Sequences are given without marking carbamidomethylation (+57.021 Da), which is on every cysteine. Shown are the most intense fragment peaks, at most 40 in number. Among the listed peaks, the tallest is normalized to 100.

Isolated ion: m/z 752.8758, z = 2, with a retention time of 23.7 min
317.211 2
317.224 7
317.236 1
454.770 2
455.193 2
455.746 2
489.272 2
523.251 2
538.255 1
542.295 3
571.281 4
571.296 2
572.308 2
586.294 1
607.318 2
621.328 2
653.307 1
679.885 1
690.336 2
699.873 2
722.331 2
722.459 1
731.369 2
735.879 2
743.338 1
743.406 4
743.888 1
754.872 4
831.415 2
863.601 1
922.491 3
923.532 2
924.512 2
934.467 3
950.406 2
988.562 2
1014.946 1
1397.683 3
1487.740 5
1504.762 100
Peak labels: none made
Interpretation: none found

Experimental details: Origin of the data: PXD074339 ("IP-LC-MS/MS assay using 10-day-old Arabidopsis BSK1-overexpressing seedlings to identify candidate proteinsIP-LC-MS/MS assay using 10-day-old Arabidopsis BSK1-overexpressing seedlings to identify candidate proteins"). Sample species: Arabidopsis thaliana. Conditions of this sample: material: seedlings; time: 10 days; extract: anti-GFP immunoprecipitation. The peptides come from proteins digested with trypsin. These are CID spectra acquired on timsTOF Pro.